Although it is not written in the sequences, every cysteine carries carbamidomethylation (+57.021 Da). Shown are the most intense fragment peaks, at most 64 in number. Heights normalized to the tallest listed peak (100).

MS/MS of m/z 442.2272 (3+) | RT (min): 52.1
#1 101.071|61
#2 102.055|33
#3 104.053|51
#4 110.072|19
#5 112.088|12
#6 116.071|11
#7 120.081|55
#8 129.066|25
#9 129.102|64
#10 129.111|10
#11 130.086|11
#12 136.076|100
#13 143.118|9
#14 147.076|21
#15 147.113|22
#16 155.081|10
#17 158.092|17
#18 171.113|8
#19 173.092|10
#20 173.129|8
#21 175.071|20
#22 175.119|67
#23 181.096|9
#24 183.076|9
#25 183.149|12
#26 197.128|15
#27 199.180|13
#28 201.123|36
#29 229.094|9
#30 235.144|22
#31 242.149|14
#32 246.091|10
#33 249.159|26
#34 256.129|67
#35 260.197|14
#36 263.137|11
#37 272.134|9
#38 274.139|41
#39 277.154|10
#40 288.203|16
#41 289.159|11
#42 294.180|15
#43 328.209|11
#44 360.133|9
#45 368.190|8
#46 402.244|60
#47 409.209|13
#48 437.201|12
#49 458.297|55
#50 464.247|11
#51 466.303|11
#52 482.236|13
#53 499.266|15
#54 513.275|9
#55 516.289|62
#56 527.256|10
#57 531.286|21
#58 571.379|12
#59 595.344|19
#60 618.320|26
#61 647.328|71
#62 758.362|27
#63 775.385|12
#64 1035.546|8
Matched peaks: 175.12 [y1 +R] | 288.20 [y2 +L] | 402.24 [y3 +N] | 516.29 [y4 +N] | 647.33 [y5 +M] | 775.39 [y6 +Q] | 175.07 [b2 +SS] | 274.14 [b3 +V] | 437.20 [b4 +Y] | 158.09 [y1-17] | 499.27 [y4-17] | 758.36 [y6-17] | 256.13 [b3-18] | 147.08 [a2] | 409.21 [a4] | 229.09 [NN internal] | 235.14 [VY-28 internal] | 242.15 [LQ internal] | 246.09 [MN internal] | 249.16 [YL-28 internal] | 263.14 [VY internal] | 277.15 [YL internal] | 360.13 [MNN internal] | 101.07 [imm Q] | 104.05 [imm M] | 112.09 [imm R-17] | 136.08 [imm Y]
Sequences that fit:
#1 SSVYLQMNNLR [confident, 99%]
Molecular formula: C56H93N17O18S
Calculated mass: 1323.6605 Da
Explained intensity: 57%
Cleavages seen: 9 of 10
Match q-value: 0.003
Residues whose order the peaks leave open: none

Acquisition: The digestion used trypsin. Acquisition details: instrument Q Exactive, fragmentation HCD.